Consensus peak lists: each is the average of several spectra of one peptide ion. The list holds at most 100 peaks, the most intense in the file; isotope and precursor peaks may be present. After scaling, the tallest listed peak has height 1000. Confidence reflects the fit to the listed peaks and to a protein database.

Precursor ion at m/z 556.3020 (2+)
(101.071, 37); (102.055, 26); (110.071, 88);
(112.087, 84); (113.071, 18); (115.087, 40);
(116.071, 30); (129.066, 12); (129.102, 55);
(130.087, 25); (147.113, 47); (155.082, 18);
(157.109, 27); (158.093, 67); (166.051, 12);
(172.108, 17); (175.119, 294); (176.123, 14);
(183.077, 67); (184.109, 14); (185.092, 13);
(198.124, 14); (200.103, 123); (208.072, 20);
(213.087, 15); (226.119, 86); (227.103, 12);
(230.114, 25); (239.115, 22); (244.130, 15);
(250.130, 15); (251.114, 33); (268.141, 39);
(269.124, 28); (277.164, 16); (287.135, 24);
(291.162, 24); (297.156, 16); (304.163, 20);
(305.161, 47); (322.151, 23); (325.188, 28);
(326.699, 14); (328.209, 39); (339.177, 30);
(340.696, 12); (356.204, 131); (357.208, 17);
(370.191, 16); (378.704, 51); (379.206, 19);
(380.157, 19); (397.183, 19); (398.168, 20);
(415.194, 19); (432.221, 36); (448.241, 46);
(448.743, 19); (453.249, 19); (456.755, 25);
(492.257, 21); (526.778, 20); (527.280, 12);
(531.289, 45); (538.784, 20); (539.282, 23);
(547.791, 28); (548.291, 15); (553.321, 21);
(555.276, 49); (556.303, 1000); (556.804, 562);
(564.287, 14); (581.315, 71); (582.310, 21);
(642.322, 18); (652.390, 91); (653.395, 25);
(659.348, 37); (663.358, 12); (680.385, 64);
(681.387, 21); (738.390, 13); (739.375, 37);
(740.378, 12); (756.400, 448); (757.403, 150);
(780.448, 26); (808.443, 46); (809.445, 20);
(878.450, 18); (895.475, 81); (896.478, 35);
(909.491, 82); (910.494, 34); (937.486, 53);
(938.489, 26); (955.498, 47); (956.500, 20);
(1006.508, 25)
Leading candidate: AQRPQVQER - very strong
Monoisotopic mass: 1110.5894 Da; From protein: GTP cyclohydrolase 1 (folE, P0A6T5); Residues: 146-154; Residues the ladder does not order: A1-Q2
Interpreted peaks:
175.119  y1
304.163  y2
432.221  y3
531.289  y4
659.348  y5
756.400  y6
378.704  y6(2+)
456.755  y7(2+)
200.103  b2
356.204  b3
581.315  b5
291.162  b5(2+)
680.385  b6
340.696  b6(2+)
808.443  b7
937.486  b8
157.109  y1-18
158.093  y1-17
287.135  y2-17
415.194  y3-17
642.322  y5-17
738.390  y6-18
739.375  y6-17
370.191  y6-17(2+)
895.475  y7-17
448.241  y7-17(2+)
183.077  b2-17
339.177  b3-17
564.287  b5-17
663.358  b6-17
172.108  a2
328.209  a3
553.321  a5
652.390  a6
780.448  a7
909.491  a8
547.791  p-17(2+)
556.303  p(2+)
198.124  int PQ-28
226.119  int PQ
325.188  int PQV
453.249  int PQVQ
101.071  immonium Q
102.055  immonium E
112.087  immonium R-17
176.123  y1 iso1
357.208  b3 iso1
379.206  y6(2+) iso1
448.743  y7-17(2+) iso1
548.291  p-17(2+) iso1
556.804  p(2+) iso1
582.310  b5 iso1
653.395  a6 iso1
681.387  b6 iso1
740.378  y6-17 iso1
757.403  y6 iso1
809.445  b7 iso1
896.478  y7-17 iso1
910.494  a8 iso1
938.489  b8 iso1

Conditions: organism=Escherichia coli. The peptide ions were fragmented by HCD.